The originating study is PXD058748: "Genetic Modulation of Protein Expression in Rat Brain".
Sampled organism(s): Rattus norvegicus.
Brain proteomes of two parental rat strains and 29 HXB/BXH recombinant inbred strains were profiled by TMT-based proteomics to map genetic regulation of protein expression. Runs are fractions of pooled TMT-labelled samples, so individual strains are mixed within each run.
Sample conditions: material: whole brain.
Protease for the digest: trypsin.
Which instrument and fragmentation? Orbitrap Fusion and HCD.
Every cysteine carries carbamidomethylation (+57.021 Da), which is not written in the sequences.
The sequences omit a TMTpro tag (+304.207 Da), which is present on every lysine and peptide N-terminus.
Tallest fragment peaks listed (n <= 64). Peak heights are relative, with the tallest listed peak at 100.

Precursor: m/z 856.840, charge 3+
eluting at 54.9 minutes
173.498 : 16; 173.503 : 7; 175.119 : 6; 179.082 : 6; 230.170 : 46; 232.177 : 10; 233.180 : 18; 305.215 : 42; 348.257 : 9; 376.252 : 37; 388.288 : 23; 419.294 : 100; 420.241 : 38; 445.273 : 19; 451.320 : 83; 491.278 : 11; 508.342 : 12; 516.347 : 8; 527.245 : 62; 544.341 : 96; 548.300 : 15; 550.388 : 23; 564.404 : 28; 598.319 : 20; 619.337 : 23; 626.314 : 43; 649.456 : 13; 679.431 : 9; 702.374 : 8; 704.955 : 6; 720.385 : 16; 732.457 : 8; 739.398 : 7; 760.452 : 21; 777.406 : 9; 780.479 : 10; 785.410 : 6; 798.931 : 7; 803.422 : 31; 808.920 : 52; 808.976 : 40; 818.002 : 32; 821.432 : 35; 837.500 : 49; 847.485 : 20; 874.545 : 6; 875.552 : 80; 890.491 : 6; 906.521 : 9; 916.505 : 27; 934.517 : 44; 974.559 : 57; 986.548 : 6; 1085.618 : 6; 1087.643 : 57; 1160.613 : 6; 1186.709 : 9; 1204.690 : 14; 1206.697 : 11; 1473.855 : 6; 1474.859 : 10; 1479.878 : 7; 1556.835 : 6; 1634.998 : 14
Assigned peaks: 451.320: y1; 550.388: y2; 649.456: y3; 875.552: y5; 704.955: y7^2; 1634.998: y9; 818.002: y9^2; 874.545: y10^2; 420.241: b1; 491.278: b2; 548.300: b3; 619.337: b4; 720.385: b5; 821.432: b6; 934.517: b7; 1160.613: b9; 847.485: b11^2; 702.374: b5-H2O; 803.422: b6-H2O; 916.505: b7-H2O; 906.521: a7; 760.452: internal PETK; 986.548: internal PETKPE; 305.215: cleaved tag
Call: DAGATTIPETKPEVVK [almost certain]
Modified residues: only the fixed ones | Matched intensity: 39% | Cleavages seen: 12 of 15